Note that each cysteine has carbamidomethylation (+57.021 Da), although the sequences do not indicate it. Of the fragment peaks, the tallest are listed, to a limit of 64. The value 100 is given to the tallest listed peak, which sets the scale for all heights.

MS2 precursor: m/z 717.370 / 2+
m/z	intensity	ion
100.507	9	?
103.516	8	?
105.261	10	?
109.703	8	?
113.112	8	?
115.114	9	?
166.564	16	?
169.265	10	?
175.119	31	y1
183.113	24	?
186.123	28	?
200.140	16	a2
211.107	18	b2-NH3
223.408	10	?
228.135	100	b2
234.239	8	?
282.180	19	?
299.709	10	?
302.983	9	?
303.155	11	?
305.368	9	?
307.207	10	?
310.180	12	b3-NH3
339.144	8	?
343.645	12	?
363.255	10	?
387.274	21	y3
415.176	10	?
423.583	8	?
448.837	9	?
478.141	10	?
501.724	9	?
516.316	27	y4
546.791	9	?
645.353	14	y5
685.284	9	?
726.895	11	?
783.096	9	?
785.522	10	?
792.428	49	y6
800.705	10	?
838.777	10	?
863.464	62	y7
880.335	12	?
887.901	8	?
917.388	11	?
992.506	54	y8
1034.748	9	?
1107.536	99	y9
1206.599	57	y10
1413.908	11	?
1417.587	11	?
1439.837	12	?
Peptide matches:
1. LNVDEAFEQ[Deamidated]LVR: near certain
Modified residues: deamidation on Q9 | Chemical formula: C63H100N16O22 | Intensity explained: 56% | Bonds covered: 9 of 11 | Source protein: Ras-related protein R-Ras (RRAS, P10301) | Location: 177-188 | Species: Homo sapiens | Order not fixed by the main ion series: L1-N2, L10-V11

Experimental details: The sample derives from Homo sapiens. Sample details: clinical group: histologically normal; time: adult; material: kidney; extract: basic reversed-phase peptide fractionation; method: basic reversed-phase fractionation, LTQ Orbitrap Velos; fraction: 11. Protease used: trypsin. Fragment ions were generated by HCD.